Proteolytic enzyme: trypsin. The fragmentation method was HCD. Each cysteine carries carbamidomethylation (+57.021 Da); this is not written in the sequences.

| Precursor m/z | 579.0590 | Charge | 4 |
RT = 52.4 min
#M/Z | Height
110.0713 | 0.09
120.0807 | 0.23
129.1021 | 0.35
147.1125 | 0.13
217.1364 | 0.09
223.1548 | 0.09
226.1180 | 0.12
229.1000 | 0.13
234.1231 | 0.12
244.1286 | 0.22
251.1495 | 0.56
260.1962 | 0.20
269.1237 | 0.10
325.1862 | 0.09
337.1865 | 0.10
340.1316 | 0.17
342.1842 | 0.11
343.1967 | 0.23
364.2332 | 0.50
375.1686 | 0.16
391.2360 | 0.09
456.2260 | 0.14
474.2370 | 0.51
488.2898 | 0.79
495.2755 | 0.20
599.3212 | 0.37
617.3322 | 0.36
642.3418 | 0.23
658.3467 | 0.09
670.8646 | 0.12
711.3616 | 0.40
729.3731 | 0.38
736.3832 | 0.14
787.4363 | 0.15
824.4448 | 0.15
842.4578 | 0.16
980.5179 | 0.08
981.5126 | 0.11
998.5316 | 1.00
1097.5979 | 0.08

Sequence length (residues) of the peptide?
A total of 20 residues.

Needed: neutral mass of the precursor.
In daltons, 2312.207, from (m/z − 1.00728) × 4.

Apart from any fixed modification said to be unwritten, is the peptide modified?
Negative.

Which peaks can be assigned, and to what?
998.53	y9
488.29	y4
251.15	b2
474.24	MDKV internal
364.23	b3
711.36	b6-H2O
729.37	b6
599.32	y5-H2O
617.33	y5
129.10	y1-H2O
642.34	b5
343.20	DKV internal
120.08	immonium F
244.13	DK internal
260.20	y2
495.28	b4
375.17	MDK internal
842.46	b7
824.44	b7-H2O
787.44	y7
736.38	y13++
229.10	PM internal
147.11	y1
670.86	y12++
981.51	y9-NH3
342.18	PML internal
269.12	PNG internal
391.24	y3
110.07	immonium H
223.15	a2
658.35	b11++
980.52	y9-H2O
1097.60	y10

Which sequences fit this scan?
1) LHLMFSLMDKVPNGIEPMLK (confidence 99%)

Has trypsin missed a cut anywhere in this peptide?
Total missed: 1 (after K10).